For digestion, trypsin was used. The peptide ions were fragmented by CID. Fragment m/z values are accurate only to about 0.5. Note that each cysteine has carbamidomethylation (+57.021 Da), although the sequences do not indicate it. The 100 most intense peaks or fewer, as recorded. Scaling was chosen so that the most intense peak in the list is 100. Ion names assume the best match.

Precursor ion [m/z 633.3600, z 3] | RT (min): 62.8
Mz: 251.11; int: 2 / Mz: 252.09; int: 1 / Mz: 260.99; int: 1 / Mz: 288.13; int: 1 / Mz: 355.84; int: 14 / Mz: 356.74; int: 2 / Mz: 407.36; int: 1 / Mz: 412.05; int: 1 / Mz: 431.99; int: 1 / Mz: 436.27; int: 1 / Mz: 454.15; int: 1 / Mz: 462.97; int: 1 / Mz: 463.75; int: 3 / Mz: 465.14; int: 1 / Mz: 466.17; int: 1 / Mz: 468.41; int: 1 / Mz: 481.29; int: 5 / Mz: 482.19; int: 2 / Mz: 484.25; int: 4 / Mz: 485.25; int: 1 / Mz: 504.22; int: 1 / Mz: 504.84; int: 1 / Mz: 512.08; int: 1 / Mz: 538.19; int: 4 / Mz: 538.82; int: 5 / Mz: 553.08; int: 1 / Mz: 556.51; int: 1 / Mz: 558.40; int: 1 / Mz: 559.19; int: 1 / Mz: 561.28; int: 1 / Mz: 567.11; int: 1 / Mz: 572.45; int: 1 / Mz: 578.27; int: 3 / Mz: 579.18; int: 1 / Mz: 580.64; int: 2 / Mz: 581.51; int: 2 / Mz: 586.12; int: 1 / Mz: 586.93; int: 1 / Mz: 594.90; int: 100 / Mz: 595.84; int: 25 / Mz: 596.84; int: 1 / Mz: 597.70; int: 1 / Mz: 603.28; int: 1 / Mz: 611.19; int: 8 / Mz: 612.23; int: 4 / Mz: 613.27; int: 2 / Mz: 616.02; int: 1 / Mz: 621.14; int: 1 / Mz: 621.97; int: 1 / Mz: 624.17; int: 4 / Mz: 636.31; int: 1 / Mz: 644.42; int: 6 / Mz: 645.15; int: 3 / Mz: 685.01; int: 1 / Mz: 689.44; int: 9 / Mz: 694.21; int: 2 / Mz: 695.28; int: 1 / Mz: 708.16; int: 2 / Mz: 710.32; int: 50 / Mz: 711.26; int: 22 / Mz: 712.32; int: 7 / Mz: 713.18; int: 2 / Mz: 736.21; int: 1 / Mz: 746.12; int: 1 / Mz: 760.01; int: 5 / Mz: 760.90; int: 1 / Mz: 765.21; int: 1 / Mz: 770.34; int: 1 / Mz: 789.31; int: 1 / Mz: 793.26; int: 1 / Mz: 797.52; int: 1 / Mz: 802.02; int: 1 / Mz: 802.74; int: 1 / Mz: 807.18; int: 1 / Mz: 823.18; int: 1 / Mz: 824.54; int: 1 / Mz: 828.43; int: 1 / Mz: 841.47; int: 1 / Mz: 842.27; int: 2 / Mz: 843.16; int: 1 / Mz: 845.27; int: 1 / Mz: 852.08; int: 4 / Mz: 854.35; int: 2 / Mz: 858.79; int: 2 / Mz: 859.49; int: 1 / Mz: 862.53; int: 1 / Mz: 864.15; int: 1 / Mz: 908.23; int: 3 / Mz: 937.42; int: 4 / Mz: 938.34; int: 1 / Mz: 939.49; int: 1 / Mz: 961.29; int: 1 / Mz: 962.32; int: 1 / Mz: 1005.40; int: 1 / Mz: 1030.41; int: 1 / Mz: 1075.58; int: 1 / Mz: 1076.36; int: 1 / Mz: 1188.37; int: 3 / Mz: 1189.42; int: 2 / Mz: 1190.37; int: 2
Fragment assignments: 594.90 b11(2+), 710.32 y6, 711.26 y6+i, 355.84 y6(2+), 611.19 b5, 644.42 y12(2+), 481.29 b9(2+), 538.19 b10(2+), 484.25 y4, 612.23 b5+i, 937.42 y8, 938.34 y8+i, 485.25 y4+i
Putative IDs:
  NHLFVPGPVNIPEPVIR [0.99]
Mods: none | Chemical formula: C89H140N24O22 | Bond coverage: 5 of 16 | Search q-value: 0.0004 | Neutral mass: 1897.058 Da